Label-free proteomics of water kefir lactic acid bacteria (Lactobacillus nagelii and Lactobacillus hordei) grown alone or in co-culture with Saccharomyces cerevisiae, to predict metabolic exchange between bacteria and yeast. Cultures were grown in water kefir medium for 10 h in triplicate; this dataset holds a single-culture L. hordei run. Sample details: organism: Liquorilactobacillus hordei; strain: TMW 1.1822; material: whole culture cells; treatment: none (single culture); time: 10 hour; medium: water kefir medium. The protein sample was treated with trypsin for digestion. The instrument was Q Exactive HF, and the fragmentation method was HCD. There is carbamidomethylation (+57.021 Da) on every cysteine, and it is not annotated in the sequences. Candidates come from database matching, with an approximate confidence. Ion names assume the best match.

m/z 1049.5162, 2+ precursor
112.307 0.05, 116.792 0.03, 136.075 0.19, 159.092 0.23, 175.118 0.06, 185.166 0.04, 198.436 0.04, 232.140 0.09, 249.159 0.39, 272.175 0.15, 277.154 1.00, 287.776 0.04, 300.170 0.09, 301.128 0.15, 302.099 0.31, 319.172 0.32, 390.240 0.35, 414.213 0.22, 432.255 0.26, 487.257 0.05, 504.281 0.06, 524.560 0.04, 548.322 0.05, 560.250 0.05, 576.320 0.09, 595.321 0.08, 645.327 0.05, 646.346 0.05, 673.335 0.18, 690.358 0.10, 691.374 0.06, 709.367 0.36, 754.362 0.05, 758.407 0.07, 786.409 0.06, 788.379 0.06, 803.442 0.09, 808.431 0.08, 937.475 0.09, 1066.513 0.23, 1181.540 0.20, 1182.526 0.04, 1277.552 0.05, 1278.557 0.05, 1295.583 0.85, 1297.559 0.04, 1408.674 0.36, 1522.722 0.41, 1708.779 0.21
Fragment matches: immonium Y (136.075) | immonium W (159.092) | y1 (175.118) | y2 (232.140) | a2 (249.159) | IW-CO internal (272.175) | b2 (277.154) | IW internal (300.170) | WN internal (301.128) | y3 (319.172) | b3 (390.240) | IWN internal (414.213) | y4 (432.255) | a4 (548.322) | b4 (576.320) | y5 (595.321) | b5-NH3 (673.335) | b5 (690.358) | y6 (709.367) | b6-NH3 (786.409) | b6 (803.442) | y7 (808.431) | y8 (937.475) | y9 (1066.513) | y10 (1181.540) | y11-NH3 (1278.557) | y11 (1295.583) | y12 (1408.674) | y13 (1522.722) | y14 (1708.779)
Possible identities:
1. LYIWNINDEEVNYLSGR 0.99
Precursor mass error: +0.5 ppm
Matched intensity: 85%
Backbone bonds with an ion: 15 of 16
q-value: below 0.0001
Measured neutral mass: 2097.018 Da
Order taken from the database: L1-Y2